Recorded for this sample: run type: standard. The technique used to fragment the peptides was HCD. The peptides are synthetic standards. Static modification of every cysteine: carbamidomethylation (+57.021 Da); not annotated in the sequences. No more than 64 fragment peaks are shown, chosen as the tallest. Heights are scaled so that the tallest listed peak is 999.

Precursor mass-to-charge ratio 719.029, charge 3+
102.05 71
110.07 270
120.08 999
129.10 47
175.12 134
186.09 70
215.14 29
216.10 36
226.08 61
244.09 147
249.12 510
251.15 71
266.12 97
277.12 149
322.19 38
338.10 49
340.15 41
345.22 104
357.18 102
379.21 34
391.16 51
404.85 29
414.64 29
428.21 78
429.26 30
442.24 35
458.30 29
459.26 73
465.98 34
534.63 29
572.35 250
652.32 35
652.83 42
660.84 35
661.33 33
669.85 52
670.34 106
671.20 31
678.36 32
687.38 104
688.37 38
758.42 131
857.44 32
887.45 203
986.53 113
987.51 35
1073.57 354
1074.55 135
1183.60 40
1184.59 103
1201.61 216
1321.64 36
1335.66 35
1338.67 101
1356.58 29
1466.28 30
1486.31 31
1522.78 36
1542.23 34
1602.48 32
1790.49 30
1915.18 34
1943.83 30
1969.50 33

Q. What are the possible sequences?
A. FENELALHQSVEADINGLR (high)

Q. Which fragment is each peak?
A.
102.05 Imm-E
110.07 Imm-H
120.08 Imm-F
175.12 y(1)
216.10 internal QS
226.08 internal EN-H2O
244.09 internal EN
249.12 a(2)
251.15 internal LH
266.12 internal HQ
277.12 b(2)
322.19 internal ALH
345.22 y(3)
357.18 internal NEL
379.21 internal LHQ
391.16 b(3)
428.21 internal NELA
442.24 y(4)-NH3
459.26 y(4)
572.35 y(5)
660.84 y(12)-H2O²⁺
661.33 y(12)-NH3²⁺
669.85 y(12)²⁺
670.34 y(6)-NH3
687.38 y(6)
758.42 y(7)
887.45 y(8)
986.53 y(9)
1073.57 y(10)
1183.60 y(11)-H2O
1184.59 y(11)-NH3
1201.61 y(11)
1321.64 y(12)-NH3
1338.67 y(12)
1522.78 y(14)

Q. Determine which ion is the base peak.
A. The ion observed at m/z 120.08 is Imm-F. It represents the immonium ion of phenylalanine.

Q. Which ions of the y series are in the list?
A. y1, y3, y4, y5, y6, y7, y8, y9, y10, y11, y12 and y14.